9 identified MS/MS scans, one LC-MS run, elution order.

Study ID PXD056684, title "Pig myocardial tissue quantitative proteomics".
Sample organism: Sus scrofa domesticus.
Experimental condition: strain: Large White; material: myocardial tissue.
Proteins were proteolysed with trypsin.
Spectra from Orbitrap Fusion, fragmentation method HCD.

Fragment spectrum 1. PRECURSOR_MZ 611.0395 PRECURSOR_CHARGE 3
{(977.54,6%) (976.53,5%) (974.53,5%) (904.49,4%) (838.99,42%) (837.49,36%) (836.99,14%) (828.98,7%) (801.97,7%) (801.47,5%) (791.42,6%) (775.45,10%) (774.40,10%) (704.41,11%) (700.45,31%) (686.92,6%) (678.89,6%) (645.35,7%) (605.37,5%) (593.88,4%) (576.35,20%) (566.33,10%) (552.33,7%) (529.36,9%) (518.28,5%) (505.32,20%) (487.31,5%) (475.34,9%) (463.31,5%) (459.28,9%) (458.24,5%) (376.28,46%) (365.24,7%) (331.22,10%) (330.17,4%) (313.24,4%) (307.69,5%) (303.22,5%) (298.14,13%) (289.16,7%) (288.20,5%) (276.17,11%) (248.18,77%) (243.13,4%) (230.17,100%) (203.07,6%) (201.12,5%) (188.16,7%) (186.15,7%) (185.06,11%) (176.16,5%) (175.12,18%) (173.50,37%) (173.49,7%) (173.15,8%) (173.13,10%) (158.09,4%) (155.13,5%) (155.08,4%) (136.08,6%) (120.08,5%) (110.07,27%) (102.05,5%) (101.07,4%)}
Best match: [TMT6plex]-TQWEK[TMT6plex]PQVK[TMT6plex] - 0.99
Formula: C76[13C]12H142N17[15N]3O21; Precursor mass error: -0.3 ppm
Peak labels:
230.17  cleaved tag
376.28  y1
700.45  y4
331.22  b1
774.40  b4
566.33  b5^2
475.34  y2
459.28  b2
529.36  y5^2
645.35  b3
678.89  b7^2
686.92  y7^2
102.05  imm. E
605.37  p-NH3^3
303.22  a1
593.88  y6^2
101.07  imm. Q

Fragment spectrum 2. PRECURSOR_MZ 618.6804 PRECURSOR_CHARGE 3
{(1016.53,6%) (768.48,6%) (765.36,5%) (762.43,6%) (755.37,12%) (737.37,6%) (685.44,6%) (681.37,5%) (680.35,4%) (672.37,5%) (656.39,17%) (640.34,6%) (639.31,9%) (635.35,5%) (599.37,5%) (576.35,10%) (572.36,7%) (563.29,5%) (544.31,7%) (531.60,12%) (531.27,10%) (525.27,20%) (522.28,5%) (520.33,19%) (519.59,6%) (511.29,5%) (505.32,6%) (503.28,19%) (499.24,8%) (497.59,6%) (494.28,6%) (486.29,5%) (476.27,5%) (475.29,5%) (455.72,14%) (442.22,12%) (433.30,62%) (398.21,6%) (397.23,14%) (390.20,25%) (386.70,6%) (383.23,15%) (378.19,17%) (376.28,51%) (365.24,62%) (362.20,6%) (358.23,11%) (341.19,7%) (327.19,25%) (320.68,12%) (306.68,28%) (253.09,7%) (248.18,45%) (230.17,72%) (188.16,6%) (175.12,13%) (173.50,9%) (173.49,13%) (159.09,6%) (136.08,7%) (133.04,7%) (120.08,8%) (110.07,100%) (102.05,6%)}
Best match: [TMT6plex]-QQLGHVEAWAEK[TMT6plex] - 0.99
Formula: C78[13C]8H134N20[15N]2O23; Precursor mass error: -0.4 ppm
Peak labels:
110.07  imm. H
230.17  cleaved tag
376.28  y1
656.39  b4
397.23  b5^2
358.23  b1
576.35  y3
102.05  imm. E
762.43  y4
159.09  imm. W
505.32  y2
511.29  b7^2
486.29  b2
599.37  b3

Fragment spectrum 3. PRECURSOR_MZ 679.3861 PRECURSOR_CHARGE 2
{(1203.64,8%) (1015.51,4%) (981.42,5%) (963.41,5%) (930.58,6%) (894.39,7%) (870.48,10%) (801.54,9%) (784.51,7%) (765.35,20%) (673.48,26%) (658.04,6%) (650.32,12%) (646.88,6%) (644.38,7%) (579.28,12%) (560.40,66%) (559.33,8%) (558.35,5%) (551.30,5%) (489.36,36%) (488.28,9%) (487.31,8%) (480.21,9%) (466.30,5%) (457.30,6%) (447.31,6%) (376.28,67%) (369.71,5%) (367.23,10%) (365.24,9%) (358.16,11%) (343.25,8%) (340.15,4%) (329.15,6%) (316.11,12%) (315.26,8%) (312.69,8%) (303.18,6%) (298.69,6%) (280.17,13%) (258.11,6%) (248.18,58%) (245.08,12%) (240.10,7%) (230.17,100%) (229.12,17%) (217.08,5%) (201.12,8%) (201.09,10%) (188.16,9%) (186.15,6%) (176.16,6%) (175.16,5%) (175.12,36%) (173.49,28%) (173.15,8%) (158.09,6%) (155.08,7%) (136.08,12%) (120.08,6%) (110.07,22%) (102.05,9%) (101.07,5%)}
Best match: [TMT6plex]-INLQGDVVDR - 0.90
Formula: C55[13C]4H101N16[15N]O19; Precursor mass error: +0.9 ppm
Peak labels:
230.17  cleaved tag
175.12  y1
870.48  b6
488.28  y4
343.25  b1
315.26  a1
158.09  y1-NH3
457.30  b2
101.07  imm. Q
1015.51  y9

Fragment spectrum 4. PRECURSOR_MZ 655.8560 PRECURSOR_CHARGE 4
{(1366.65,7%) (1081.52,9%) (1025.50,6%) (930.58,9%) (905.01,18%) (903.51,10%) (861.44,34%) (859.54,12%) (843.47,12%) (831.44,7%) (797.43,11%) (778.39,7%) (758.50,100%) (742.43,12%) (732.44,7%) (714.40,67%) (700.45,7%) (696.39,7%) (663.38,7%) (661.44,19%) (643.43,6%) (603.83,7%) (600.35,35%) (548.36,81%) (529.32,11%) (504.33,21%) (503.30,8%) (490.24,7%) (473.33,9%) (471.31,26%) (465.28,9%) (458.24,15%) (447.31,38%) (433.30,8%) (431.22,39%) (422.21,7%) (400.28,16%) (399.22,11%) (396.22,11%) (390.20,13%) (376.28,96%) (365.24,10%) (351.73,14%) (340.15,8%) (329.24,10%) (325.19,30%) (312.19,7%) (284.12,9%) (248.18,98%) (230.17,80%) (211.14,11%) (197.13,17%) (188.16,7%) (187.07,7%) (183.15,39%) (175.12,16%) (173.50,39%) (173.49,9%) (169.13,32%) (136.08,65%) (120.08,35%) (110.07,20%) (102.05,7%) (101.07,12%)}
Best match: [TMT6plex]-VAAENM[Oxidation]YGVGEPVQATPITAK[TMT6plex] - 0.99
Formula: C110[13C]8H192N26[15N]2O36S; Precursor mass error: -1.3 ppm
Peak labels:
758.50  y5
376.28  y1
548.36  y3
230.17  cleaved tag
714.40  b5
136.08  imm. Y
183.15  int(PI-CO)
447.31  y2
600.35  b4
861.44  b6
169.13  int(PV-CO)
325.19  int(PVQ)
471.31  b3
661.44  y4
197.13  int(PV)
400.28  b2
859.54  y6
101.07  imm. Q
396.22  int(PVQA)
797.43  b6-CH4SO
211.14  int(PI)
329.24  b1
930.58  y7
284.12  int(GEP)
1081.52  b8
312.19  int(TPI)
102.05  imm. E
187.07  int(GE)
1366.65  b11
643.43  y4-H2O

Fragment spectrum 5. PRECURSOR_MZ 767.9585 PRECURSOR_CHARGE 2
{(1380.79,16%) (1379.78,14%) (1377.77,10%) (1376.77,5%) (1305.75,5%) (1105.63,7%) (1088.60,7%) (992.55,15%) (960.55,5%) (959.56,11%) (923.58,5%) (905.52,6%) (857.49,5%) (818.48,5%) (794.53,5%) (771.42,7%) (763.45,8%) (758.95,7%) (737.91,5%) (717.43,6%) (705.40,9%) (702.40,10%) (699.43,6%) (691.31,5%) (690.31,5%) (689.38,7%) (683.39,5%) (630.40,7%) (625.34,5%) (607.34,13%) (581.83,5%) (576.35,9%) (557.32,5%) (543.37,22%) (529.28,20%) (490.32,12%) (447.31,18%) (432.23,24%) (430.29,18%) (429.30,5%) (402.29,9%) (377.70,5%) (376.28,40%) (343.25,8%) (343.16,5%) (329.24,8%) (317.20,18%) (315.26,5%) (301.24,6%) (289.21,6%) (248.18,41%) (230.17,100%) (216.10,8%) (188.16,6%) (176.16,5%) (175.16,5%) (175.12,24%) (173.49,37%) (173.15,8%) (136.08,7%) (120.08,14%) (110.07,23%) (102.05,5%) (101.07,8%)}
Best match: [TMT6plex]-SLLSSLEEAK[TMT6plex] - 0.99
Formula: C62[13C]8H121N13[15N]2O22; Precursor mass error: +0.3 ppm
Peak labels:
230.17  cleaved tag
376.28  y1
543.37  b3
430.29  b2
447.31  y2
317.20  b1
992.55  y7
959.56  b7
576.35  y3
705.40  y4
402.29  a2
1105.63  y8
630.40  b4
1088.60  b8
758.95  p-H2O^2
289.21  a1
717.43  b5
905.52  y6
699.43  b5-H2O
102.05  imm. E
818.48  y5
429.30  y2-H2O

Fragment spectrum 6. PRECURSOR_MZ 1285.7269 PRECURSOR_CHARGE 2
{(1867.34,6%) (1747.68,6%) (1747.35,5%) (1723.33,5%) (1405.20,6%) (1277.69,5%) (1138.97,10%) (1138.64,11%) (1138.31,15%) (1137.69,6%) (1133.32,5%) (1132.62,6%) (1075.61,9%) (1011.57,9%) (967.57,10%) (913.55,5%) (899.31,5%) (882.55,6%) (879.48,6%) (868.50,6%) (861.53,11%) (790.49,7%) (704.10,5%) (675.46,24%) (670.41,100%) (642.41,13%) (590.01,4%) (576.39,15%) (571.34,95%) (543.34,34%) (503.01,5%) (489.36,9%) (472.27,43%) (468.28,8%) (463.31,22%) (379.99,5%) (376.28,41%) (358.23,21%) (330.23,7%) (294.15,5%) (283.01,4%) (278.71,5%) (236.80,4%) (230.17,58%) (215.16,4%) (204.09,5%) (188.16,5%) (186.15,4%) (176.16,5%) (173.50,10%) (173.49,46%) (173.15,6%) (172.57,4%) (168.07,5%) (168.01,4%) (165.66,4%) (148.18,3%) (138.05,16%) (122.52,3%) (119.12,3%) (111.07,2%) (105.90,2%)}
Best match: [TMT6plex]-QNVVPTVVAVGSDVDADVLSK[TMT6plex] - 0.99
Formula: C107[13C]8H194N26[15N]2O37; Precursor mass error: +0.9 ppm
Peak labels:
670.41  b4
571.34  b3
230.17  cleaved tag
472.27  b2
376.28  y1
543.34  a3
675.46  y4
463.31  y2
358.23  b1
576.39  y3
642.41  a4
861.53  y6
967.57  b7
1075.61  y8
468.28  int(PTVVA)
790.49  y5
330.23  a1
1137.69  b9
868.50  b6
1277.69  y10

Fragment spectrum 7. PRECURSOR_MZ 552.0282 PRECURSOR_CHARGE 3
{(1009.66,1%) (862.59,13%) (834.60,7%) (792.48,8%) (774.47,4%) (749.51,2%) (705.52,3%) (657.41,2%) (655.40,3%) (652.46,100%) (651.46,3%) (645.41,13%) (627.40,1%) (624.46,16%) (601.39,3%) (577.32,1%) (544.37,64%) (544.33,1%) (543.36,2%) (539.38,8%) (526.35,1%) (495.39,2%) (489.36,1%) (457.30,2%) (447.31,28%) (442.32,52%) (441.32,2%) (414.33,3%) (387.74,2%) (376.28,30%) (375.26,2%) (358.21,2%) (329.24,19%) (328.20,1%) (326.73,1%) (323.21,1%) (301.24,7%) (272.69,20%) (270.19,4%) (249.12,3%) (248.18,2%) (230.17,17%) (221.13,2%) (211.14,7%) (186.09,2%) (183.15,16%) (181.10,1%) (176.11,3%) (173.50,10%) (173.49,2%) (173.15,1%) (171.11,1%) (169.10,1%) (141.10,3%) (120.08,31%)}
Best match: [TMT6plex]-VLPLPIFTPAK[TMT6plex] - 0.99
Formula: C76[13C]8H138N14[15N]2O17; Precursor mass error: -0.4 ppm
Peak labels:
652.46  b4
544.37  y3
442.32  b2
120.08  imm. F
376.28  y1
447.31  y2
272.69  y3^2
329.24  b1
230.17  cleaved tag
183.15  int(LP-CO)
624.46  a4
862.59  b6
645.41  y4
792.48  y5
539.38  b3
211.14  int(LP)
834.60  a6
301.24  a1
774.47  y5-H2O
249.12  int(FT)
414.33  a2
141.10  int(PA-CO)
221.13  int(FT-CO)
749.51  b5
358.21  int(PIF)
387.74  y5-H2O^2
526.35  y3-H2O
169.10  int(PA)
627.40  y4-H2O
323.21  y4^2
1009.66  b7

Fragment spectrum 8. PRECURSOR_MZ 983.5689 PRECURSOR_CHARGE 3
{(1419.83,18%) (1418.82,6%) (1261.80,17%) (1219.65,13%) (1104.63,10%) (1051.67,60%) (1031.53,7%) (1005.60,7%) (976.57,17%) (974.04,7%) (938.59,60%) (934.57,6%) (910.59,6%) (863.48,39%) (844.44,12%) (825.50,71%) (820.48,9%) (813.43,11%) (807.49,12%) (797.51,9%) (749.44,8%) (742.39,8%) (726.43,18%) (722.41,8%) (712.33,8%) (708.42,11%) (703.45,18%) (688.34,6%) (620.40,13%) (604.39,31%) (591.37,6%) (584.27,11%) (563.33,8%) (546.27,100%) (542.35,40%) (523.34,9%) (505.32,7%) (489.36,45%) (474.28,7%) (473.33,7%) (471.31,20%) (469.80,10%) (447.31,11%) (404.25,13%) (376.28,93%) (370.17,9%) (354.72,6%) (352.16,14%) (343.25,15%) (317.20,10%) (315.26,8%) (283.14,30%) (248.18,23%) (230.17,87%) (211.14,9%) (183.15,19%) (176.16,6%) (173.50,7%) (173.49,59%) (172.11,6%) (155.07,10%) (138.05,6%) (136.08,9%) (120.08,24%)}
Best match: [TMT6plex]-IQAPSVILPLPGQSVDQLC[Carbamidomethyl]VDLK[TMT6plex] - 0.99
Formula: C127[13C]8H228N30[15N]2O38S; Precursor mass error: +0.9 ppm
Peak labels:
376.28  y1
230.17  cleaved tag
825.50  b6
938.59  b7
1051.67  b8
489.36  y2
542.35  b3
863.48  y5
604.39  y3
283.14  int(PGQ)
471.31  b2
183.15  int(LP-CO)
726.43  b5
703.45  y4
1261.80  b10
976.57  y6
343.25  b1
1219.65  y8
807.49  b6-H2O
844.44  y13^2
708.42  b5-H2O
584.27  int(PGQSVD)
1104.63  y7
797.51  a6
370.17  int(PGQS)
211.14  int(LP)
315.26  a1
910.59  a7
Likely co-fragmented peptide: [TMT6plex]-SNDPVAFALAEMLK[TMT6plex], charge 2, m/z 982.55; its peaks: b3 546.27, y3 620.40, b5 742.39, y4 749.44, b6 813.43, y5 820.48, b8 1031.53, y11 1418.82

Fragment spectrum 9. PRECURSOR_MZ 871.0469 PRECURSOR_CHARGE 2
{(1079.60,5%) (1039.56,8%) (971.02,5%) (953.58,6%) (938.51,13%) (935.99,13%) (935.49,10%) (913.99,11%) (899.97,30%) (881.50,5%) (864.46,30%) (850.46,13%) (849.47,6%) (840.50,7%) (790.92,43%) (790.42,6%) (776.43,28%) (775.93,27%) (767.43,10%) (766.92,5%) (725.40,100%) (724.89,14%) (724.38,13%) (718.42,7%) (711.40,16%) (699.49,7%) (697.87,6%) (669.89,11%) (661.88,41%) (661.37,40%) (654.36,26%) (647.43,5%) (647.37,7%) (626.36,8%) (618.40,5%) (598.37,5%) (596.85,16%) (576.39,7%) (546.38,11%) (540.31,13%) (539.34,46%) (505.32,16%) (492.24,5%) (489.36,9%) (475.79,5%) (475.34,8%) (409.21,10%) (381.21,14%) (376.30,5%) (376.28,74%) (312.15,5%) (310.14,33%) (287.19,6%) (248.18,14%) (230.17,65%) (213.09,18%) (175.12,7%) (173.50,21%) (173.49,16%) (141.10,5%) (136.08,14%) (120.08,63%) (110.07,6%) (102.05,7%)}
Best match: [TMT6plex]-GPTLIELLEGLK[TMT6plex] - 0.90
Formula: C75[13C]8H143N15[15N]2O22; Precursor mass error: -0.6 ppm
Peak labels:
376.28  y1
230.17  cleaved tag
546.38  y3
489.36  y2
102.05  imm. E
840.50  b6
953.58  b7
287.19  b1
598.37  b4